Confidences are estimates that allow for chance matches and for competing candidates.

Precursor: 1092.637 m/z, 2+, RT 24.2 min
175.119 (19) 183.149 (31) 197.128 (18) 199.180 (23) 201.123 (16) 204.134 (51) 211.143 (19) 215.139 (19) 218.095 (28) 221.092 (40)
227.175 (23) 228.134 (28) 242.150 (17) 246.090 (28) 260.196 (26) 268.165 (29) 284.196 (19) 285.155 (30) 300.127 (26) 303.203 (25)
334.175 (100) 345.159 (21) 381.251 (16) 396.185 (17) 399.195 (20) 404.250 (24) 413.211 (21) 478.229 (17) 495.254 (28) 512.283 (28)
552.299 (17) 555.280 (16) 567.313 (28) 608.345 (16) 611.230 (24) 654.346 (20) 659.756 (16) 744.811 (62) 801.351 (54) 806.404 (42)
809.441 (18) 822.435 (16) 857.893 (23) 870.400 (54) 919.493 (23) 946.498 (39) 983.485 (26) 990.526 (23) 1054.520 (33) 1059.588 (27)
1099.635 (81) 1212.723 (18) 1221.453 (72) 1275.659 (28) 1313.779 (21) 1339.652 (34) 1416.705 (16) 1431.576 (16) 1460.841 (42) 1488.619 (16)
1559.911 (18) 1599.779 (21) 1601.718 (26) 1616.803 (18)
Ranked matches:
1. LNGQVLVFTLPLTDQVSVIK (0.99)
PTMs: none
Calculated mass: 2183.2566 Da
Bond coverage: 10 of 19
Protein's organism: Homo sapiens
Observed mass: 2183.259 Da
Residues whose order the peaks leave open: L1-N2, P11-V18, I19-K20
Fragment ions: 228.134 = b2, 260.196 = y2, 285.155 = b3, 396.185 = b4-NH3, 413.211 = b4, 495.254 = b5-NH3, 512.283 = b5, 555.280 = internal-PLTDQ, 608.345 = b6-NH3, 654.346 = internal-PLTDQV, 1099.635 = y10, 1212.723 = y11, 1313.779 = y12, 1460.841 = y13, 1559.911 = y14

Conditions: The origin of the sample is Homo sapiens. Conditions of this sample: strain: 786-O; material: cell lysate immunoprecipitate; health: clear cell renal cell carcinoma; treatment: MG132; time: 6 h; extract: anti-WRNIP1 immunoprecipitation. Protease: trypsin. Setup: Q Exactive HF, HCD.